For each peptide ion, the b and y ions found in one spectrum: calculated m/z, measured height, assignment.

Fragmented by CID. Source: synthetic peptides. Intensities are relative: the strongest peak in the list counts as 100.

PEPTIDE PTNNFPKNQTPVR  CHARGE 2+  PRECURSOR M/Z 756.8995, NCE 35
- 274.187/0.3 (y2)
- 313.151/2.5 (b3)
- 371.240/10.1 (y3)
- 400.208/1.0 (b7^2+)
- 427.194/5.2 (b4)
- 457.230/0.4 (b8^2+)
- 470.272/2.8 (y8^2+)
- 472.288/7.8 (y4)
- 521.259/1.1 (b9^2+)
- 543.806/2.0 (y9^2+)
- 574.262/14.0 (b5)
- 600.346/9.2 (y5)
- 600.828/9.2 (y10^2+)
- 620.309/0.5 (b11^2+)
- 657.849/24.6 (y11^2+)
- 669.844/1.5 (b12^2+)
- 671.315/1.7 (b6)
- 708.373/18.8 (y12^2+)
- 714.389/17.5 (y6)
- 799.410/2.9 (b7)
- 842.484/4.0 (y7)
- 913.453/1.1 (b8)
- 939.537/100.0 (y8)
- 1041.511/2.6 (b9)
- 1086.605/13.3 (y9)
- 1142.559/5.4 (b10)
- 1200.648/8.1 (y10)
- 1239.612/0.1 (b11)
- 1314.691/1.8 (y11)
- 1338.680/3.1 (b12)
- 1415.739/0.2 (y12)

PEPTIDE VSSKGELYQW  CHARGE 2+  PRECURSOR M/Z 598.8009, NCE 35
- 187.108/3.2 (b2)
- 205.097/27.9 (y1)
- 230.132/0.2 (b5^2+)
- 274.140/0.3 (b3)
- 333.156/20.9 (y2)
- 351.195/0.7 (b7^2+)
- 402.235/4.3 (b4)
- 432.727/6.1 (b8^2+)
- 459.256/2.2 (b5)
- 462.235/0.7 (y7^2+)
- 496.756/57.9 (b9^2+)
- 505.751/3.3 (y8^2+)
- 549.267/3.4 (y9^2+)
- 588.299/14.9 (b6)
- 609.303/4.9 (y4)
- 701.383/42.2 (b7)
- 738.346/1.0 (y5)
- 795.367/8.9 (y6)
- 864.446/55.6 (b8)
- 923.462/2.0 (y7)
- 992.505/100.0 (b9)
- 1010.494/14.2 (y8)
- 1097.526/3.9 (y9)

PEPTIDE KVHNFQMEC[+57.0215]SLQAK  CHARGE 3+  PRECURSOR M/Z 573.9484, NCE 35
- 183.118/5.2 (b3^2+)
- 218.150/10.5 (y2)
- 228.171/4.8 (b2)
- 230.150/1.7 (y4^2+)
- 240.140/2.1 (b4^2+)
- 313.674/12.2 (b5^2+)
- 346.208/21.0 (y3)
- 353.681/12.6 (y6^2+)
- 365.230/23.0 (b3)
- 377.703/42.8 (b6^2+)
- 418.203/6.0 (y7^2+)
- 443.224/63.5 (b7^2+)
- 459.293/19.0 (y4)
- 479.272/12.1 (b4)
- 483.723/25.4 (y8^2+)
- 507.745/100.0 (b8^2+)
- 546.325/57.2 (y5)
- 547.752/29.9 (y9^2+)
- 587.760/13.2 (b9^2+)
- 621.286/12.2 (y10^2+)
- 626.341/17.3 (b5)
- 631.276/14.7 (b10^2+)
- 678.308/20.3 (y11^2+)
- 687.818/15.9 (b11^2+)
- 706.355/92.3 (y6)
- 746.837/33.0 (y12^2+)
- 751.848/28.9 (b12^2+)
- 754.399/17.0 (b6)
- 787.366/25.9 (b13^2+)
- 796.371/10.4 (y13^2+)
- 835.398/60.2 (y7)
- 885.440/11.8 (b7)
- 966.438/48.2 (y8)
- 1014.483/7.1 (b8)
- 1094.497/3.5 (y9)
- 1174.513/0.5 (b9)
- 1241.565/0.3 (y10)
- 1355.608/0.7 (y11)

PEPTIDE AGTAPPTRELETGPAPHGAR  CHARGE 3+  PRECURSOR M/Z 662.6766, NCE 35
- 220.622/0.3 (y4^2+)
- 230.114/1.5 (b3)
- 246.156/0.2 (y2)
- 269.148/2.6 (y5^2+)
- 301.151/2.6 (b4)
- 303.178/1.7 (y3)
- 353.193/8.9 (y7^2+)
- 376.706/0.1 (b8^2+)
- 381.704/5.9 (y8^2+)
- 398.203/0.7 (b5)
- 432.228/7.1 (y9^2+)
- 440.236/1.3 (y4)
- 441.227/1.4 (b9^2+)
- 495.256/0.3 (b6)
- 496.749/1.1 (y10^2+)
- 497.769/2.5 (b10^2+)
- 537.289/15.3 (y5)
- 553.291/3.7 (y11^2+)
- 562.291/15.4 (b11^2+)
- 608.326/3.1 (y6)
- 612.815/2.4 (b12^2+)
- 641.325/5.7 (b13^2+)
- 689.852/0.8 (b14^2+)
- 705.379/23.6 (y7)
- 725.370/3.3 (b15^2+)
- 746.387/0.3 (y14^2+)
- 752.405/0.4 (b8)
- 762.401/7.6 (y8)
- 773.897/0.3 (b16^2+)
- 842.426/3.3 (b17^2+)
- 843.440/100.0 (y16^2+)
- 863.448/6.7 (y9)
- 870.937/0.8 (b18^2+)
- 881.448/0.8 (b9)
- 906.455/3.2 (b19^2+)
- 929.482/1.4 (y18^2+)
- 992.491/2.3 (y10)
- 994.532/1.6 (b10)
- 1105.575/1.1 (y11)
- 1123.574/3.8 (b11)
- 1224.622/1.8 (b12)
- 1234.617/0.1 (y12)
- 1281.643/2.3 (b13)
- 1449.733/0.4 (b15)

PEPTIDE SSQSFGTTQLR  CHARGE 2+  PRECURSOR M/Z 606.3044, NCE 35
- 175.071/2.3 (b2)
- 175.119/2.3 (y1)
- 288.203/14.7 (y2)
- 303.130/4.0 (b3)
- 338.193/0.6 (y6^2+)
- 390.162/11.0 (b4)
- 411.727/0.9 (y7^2+)
- 416.262/10.8 (y3)
- 455.243/0.2 (y8^2+)
- 517.309/21.0 (y4)
- 519.272/56.6 (y9^2+)
- 537.230/24.1 (b5)
- 562.788/3.4 (y10^2+)
- 594.252/5.8 (b6)
- 618.357/15.1 (y5)
- 675.378/100.0 (y6)
- 695.299/5.9 (b7)
- 796.347/5.0 (b8)
- 822.447/34.0 (y7)
- 909.479/44.8 (y8)
- 924.406/12.4 (b9)
- 1037.490/11.2 (b10)
- 1037.537/11.2 (y9)
- 1124.569/0.1 (y10)

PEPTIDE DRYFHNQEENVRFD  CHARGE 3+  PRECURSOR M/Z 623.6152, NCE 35
- 218.103/0.5 (b3^2+)
- 219.111/4.9 (y3^2+)
- 272.135/6.2 (b2)
- 281.113/14.2 (y2)
- 360.167/41.6 (b5^2+)
- 390.188/2.5 (y6^2+)
- 417.188/94.0 (b6^2+)
- 435.199/8.1 (b3)
- 437.214/34.3 (y3)
- 481.217/70.3 (b7^2+)
- 536.283/31.2 (y4)
- 545.739/100.0 (b8^2+)
- 575.760/25.2 (y9^2+)
- 582.267/47.6 (b4)
- 610.260/37.7 (b9^2+)
- 644.289/33.8 (y10^2+)
- 650.326/54.1 (y5)
- 667.281/33.3 (b10^2+)
- 716.816/12.3 (b11^2+)
- 717.823/12.4 (y11^2+)
- 719.326/78.4 (b5)
- 779.368/67.9 (y6)
- 799.355/12.7 (y12^2+)
- 833.369/23.2 (b6)
- 868.400/6.4 (b13^2+)
- 877.406/5.6 (y13^2+)
- 908.411/75.9 (y7)
- 961.427/2.1 (b7)
- 1036.469/20.9 (y8)
- 1090.470/0.3 (b8)
- 1150.512/15.1 (y9)
- 1333.556/0.3 (b10)

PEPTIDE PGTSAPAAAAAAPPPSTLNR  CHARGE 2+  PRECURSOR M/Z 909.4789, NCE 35
- 256.129/0.2 (b3)
- 289.162/0.2 (y2)
- 343.161/0.2 (b4)
- 402.246/0.4 (y3)
- 414.198/2.3 (b5)
- 503.294/0.8 (y4)
- 511.251/0.5 (b6)
- 512.283/0.2 (y10^2+)
- 582.288/1.3 (b7)
- 583.320/0.4 (y12^2+)
- 590.326/0.3 (y5)
- 653.325/2.6 (b8)
- 654.357/0.9 (y14^2+)
- 687.378/1.5 (y6)
- 702.883/1.3 (y15^2+)
- 724.362/4.0 (b9)
- 738.402/0.2 (y16^2+)
- 784.431/5.7 (y7)
- 795.400/5.3 (b10)
- 832.442/0.1 (y18^2+)
- 860.952/0.1 (y19^2+)
- 866.437/8.5 (b11)
- 881.484/100.0 (y8)
- 937.474/28.1 (b12)
- 952.521/21.2 (y9)
- 1023.558/14.6 (y10)
- 1034.526/2.0 (b13)
- 1094.595/12.9 (y11)
- 1131.579/0.4 (b14)
- 1165.632/9.4 (y12)
- 1228.632/0.2 (b15)
- 1236.670/3.7 (y13)
- 1307.707/1.0 (y14)
- 1315.664/0.4 (b16)
- 1404.759/18.7 (y15)
- 1416.712/0.3 (b17)
- 1475.797/0.8 (y16)
- 1529.796/0.3 (b18)
- 1562.828/0.3 (y17)
- 1643.839/0.4 (b19)
- 1663.876/0.1 (y18)
- 1720.898/0.1 (y19)

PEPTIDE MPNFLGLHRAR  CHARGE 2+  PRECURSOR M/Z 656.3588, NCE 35
- 229.101/6.1 (b2)
- 246.156/9.4 (y2)
- 343.143/9.4 (b3)
- 355.214/2.1 (y6^2+)
- 402.257/3.1 (y3)
- 411.756/3.7 (y7^2+)
- 455.734/5.9 (b8^2+)
- 485.291/12.7 (y8^2+)
- 490.212/10.9 (b4)
- 533.784/100.0 (b9^2+)
- 539.316/11.9 (y4)
- 542.312/17.6 (y9^2+)
- 569.303/9.8 (b10^2+)
- 590.839/25.3 (y10^2+)
- 603.296/12.2 (b5)
- 660.317/1.3 (b6)
- 709.422/19.3 (y6)
- 773.401/4.4 (b7)
- 822.506/10.0 (y7)
- 910.460/10.2 (b8)
- 969.574/4.9 (y8)
- 1066.562/22.9 (b9)
- 1083.617/3.1 (y9)
- 1137.599/24.2 (b10)
- 1180.670/0.9 (y10)

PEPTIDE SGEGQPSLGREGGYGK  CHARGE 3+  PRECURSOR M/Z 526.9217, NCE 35
- 204.134/0.3 (y2)
- 241.124/0.1 (y5^2+)
- 274.103/7.3 (b3)
- 331.125/2.6 (b4)
- 367.198/0.7 (y3)
- 412.206/6.6 (y8^2+)
- 424.219/4.2 (y4)
- 459.183/13.5 (b5)
- 468.749/1.7 (y9^2+)
- 481.241/2.7 (y5)
- 485.241/2.2 (b10^2+)
- 512.265/6.1 (y10^2+)
- 549.762/0.7 (b11^2+)
- 556.236/0.6 (b6)
- 560.791/93.7 (y11^2+)
- 606.784/0.9 (b13^2+)
- 610.283/1.3 (y6)
- 624.820/14.1 (y12^2+)
- 643.268/0.5 (b7)
- 653.331/100.0 (y13^2+)
- 688.315/5.1 (b14^2+)
- 716.826/1.4 (b15^2+)
- 717.852/43.0 (y14^2+)
- 746.363/12.5 (y15^2+)
- 756.352/0.5 (b8)
- 766.384/0.6 (y7)
- 813.374/0.2 (b9)
- 823.406/0.4 (y8)
- 936.490/0.2 (y9)
- 1098.517/0.1 (b11)
- 1120.575/0.3 (y11)

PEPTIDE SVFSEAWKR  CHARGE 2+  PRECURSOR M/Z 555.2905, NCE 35
- 175.119/26.0 (y1)
- 187.108/6.8 (b2)
- 303.214/13.3 (y2)
- 334.176/9.3 (b3)
- 345.190/5.6 (y5^2+)
- 388.706/7.3 (y6^2+)
- 421.208/6.1 (b4)
- 462.240/100.0 (y7^2+)
- 468.235/5.9 (b8^2+)
- 489.293/24.7 (y3)
- 550.251/1.3 (b5)
- 560.330/14.8 (y4)
- 621.288/4.0 (b6)
- 689.373/23.2 (y5)
- 776.405/37.3 (y6)
- 807.367/6.4 (b7)
- 923.473/36.7 (y7)
- 935.462/10.9 (b8)

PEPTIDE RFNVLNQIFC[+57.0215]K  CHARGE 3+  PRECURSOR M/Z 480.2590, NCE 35
- 147.113/5.5 (y1)
- 154.075/0.2 (y2^2+)
- 259.148/2.7 (b4^2+)
- 284.152/4.3 (y4^2+)
- 304.177/0.6 (b2)
- 307.143/7.3 (y2)
- 315.690/37.6 (b5^2+)
- 348.181/14.0 (y5^2+)
- 372.711/21.3 (b6^2+)
- 405.202/31.5 (y6^2+)
- 418.220/7.0 (b3)
- 436.741/62.2 (b7^2+)
- 454.212/100.0 (y3)
- 493.283/53.5 (b8^2+)
- 511.279/1.7 (y8^2+)
- 517.288/49.7 (b4)
- 567.296/47.9 (y4)
- 568.300/9.9 (y9^2+)
- 630.372/29.6 (b5)
- 646.832/36.2 (b10^2+)
- 695.354/14.0 (y5)
- 744.415/4.8 (b6)
- 809.397/32.6 (y6)
- 872.474/14.2 (b7)
- 922.482/1.4 (y7)
- 985.558/0.7 (b8)